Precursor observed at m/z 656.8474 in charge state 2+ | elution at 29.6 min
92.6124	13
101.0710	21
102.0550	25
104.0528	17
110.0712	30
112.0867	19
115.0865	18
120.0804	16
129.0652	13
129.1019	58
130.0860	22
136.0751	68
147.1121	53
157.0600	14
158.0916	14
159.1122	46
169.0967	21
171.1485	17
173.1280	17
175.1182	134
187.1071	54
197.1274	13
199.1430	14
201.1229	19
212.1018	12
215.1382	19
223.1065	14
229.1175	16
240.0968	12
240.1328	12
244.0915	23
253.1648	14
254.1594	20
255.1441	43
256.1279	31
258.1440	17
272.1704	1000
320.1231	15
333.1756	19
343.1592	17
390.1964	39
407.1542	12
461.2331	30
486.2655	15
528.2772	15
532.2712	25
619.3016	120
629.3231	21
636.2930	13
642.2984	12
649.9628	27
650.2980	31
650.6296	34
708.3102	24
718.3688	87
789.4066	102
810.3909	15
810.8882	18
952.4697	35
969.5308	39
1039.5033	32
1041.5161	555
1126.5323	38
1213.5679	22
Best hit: IREEEVAVDPR (fairly high, 90%)
Modifications: none
Calculated monoisotopic mass: 1311.6783 Da
Intensity explained: 56%
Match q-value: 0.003
Protein's organism: Sparus aurata
Observed mass: 1311.680 Da
Order taken from the database: I1-E4, E5-A7, V8-D9
Annotated peaks: 272.1704 y2, 1041.5161 b9, 175.1182 y1, 255.1441 y2-NH3, 102.0550 imm(E), 254.1594 y2-H2O, 201.1229 int EV-CO, 112.0867 imm(R-NH3), 229.1175 int EV, 810.3909 b7-NH3, 528.2772 b4, 486.2655 y4, 158.0916 y1-NH3, 253.1648 b2-NH3

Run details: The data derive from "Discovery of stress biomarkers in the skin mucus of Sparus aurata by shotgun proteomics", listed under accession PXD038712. In terms of species, the sample is from Sparus aurata. Sample details: material: skin mucus; treatment: hypoxia. Cleaved with trypsin. The instrument used was Q Exactive.